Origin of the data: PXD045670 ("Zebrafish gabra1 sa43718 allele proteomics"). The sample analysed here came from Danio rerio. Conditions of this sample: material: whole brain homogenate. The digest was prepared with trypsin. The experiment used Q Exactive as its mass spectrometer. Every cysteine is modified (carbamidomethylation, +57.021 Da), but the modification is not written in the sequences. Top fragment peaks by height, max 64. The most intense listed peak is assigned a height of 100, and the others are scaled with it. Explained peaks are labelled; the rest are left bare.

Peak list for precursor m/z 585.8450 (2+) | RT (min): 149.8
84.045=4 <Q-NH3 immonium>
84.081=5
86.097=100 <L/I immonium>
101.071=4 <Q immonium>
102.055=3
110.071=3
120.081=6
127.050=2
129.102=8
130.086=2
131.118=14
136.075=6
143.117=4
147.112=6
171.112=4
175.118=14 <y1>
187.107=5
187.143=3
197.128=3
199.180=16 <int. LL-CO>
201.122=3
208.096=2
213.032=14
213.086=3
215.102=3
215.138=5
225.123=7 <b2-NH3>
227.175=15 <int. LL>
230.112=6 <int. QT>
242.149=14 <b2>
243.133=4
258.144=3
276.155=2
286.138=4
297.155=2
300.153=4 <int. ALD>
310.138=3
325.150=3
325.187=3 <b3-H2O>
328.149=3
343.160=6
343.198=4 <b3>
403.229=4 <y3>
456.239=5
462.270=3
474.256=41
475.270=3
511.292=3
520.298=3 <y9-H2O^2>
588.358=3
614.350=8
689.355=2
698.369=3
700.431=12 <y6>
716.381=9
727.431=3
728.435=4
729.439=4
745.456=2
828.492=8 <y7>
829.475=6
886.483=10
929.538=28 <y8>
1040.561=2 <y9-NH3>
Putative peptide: LQTQLLALDR - almost certain
Modified residues: none; Formula: C51H91N15O16; Monoisotopic mass: 1169.6768 Da; Precursor mass error: -1.2 ppm; Backbone bonds with an ion: 5 of 9; From protein: Dynamin-2 isoform X1 (dnm3b, A0AC58H7K5); Taxon: Danio rerio; Order not fixed by the main ion series: L1-Q2, L5-A7, L8-D9
Further peaks fit a co-eluting peptide: GDLGIEIPTEK/2 at m/z 586.31, with 147.112 y1 | 276.155 y2 | 286.138 b3 | 343.160 b4 | 474.256 y4 | 698.369 b7 | 716.381 y6 | 886.483 y8